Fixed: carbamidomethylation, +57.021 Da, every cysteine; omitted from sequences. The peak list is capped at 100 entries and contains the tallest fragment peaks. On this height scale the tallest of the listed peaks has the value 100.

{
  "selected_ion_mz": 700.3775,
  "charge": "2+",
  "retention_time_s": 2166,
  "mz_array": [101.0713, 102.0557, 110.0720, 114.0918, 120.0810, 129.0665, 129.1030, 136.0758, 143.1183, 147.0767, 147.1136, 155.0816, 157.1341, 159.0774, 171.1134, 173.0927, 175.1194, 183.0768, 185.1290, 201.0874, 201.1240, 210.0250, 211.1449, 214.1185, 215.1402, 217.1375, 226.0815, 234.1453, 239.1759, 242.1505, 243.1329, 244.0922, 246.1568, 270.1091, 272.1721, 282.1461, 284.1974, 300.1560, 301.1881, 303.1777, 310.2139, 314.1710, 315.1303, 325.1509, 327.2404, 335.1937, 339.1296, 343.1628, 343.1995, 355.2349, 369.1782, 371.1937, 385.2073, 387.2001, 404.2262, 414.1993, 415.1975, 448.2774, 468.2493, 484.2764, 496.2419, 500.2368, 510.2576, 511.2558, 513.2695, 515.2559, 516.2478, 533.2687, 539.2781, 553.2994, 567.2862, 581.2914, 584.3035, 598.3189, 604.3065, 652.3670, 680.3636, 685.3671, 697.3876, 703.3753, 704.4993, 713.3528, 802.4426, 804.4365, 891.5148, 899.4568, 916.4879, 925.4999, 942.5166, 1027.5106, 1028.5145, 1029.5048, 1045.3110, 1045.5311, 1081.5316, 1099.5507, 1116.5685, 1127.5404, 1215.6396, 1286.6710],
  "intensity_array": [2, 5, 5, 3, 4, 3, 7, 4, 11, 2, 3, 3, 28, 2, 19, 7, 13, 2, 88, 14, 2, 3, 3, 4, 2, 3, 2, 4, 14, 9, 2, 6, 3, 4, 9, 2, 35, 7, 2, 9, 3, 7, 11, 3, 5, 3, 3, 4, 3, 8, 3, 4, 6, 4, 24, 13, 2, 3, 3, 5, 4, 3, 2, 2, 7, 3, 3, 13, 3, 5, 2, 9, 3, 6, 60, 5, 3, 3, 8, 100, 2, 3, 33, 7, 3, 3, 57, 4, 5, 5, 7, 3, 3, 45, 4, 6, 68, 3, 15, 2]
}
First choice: LAVAENVVAETGAR
Certainty: 0.99
Modified residues: none; Calculated monoisotopic mass: 1398.7467 Da; Precursor error: -4.5 ppm; Bond coverage: 13 of 13; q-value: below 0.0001; From protein: Tryptophan synthase beta chain-like PALP domain-containing protein (FUG_LOCUS133041, A0A679PA77); Position in protein: 181-194; Order not fixed by the main ion series: none
Identified fragments:
* 175.1194 = y1
* 246.1568 = y2
* 303.1777 = y3
* 404.2262 = y4
* 533.2687 = y5
* 604.3065 = y6
* 703.3753 = y7
* 802.4426 = y8
* 916.4879 = y9
* 1045.5311 = y10
* 1116.5685 = y11
* 1215.6396 = y12
* 1286.6710 = y13
* 185.1290 = b2
* 284.1974 = b3
* 355.2349 = b4
* 484.2764 = b5
* 598.3189 = b6
* 697.3876 = b7
* 387.2001 = y4-NH3
* 515.2559 = y5-H2O
* 516.2478 = y5-NH3
* 685.3671 = y7-H2O
* 899.4568 = y9-NH3
* 1027.5106 = y10-H2O
* 1099.5507 = y11-NH3
* 581.2914 = b6-NH3
* 680.3636 = b7-NH3
* 157.1341 = a2
* 327.2404 = a4
* 101.0713 = internal GA-CO
* 129.0665 = internal GA
* 143.1183 = internal AV-CO
* 159.0774 = internal TG
* 171.1134 = internal AV
* 173.0927 = internal AE-CO
* 183.0768 = internal AE-H2O
* 201.0874 = internal AE
* 214.1185 = internal NV
* 226.0815 = internal EN-H2O
* 242.1505 = internal AVA
* 244.0922 = internal EN
* 282.1461 = internal VAE-H2O
* 300.1560 = internal VAE
* 315.1303 = internal AEN
* 325.1509 = internal ENV-H2O
* 343.1628 = internal ENV
* 371.1937 = internal AVAE
* 414.1993 = internal VAEN
* 102.0557 = E immonium

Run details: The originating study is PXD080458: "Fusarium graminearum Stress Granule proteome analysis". The sample derives from Fusarium graminearum. Recorded for this sample: extract: stress granule-enriched fraction. Protease: trypsin. Acquisition was done on Q Exactive.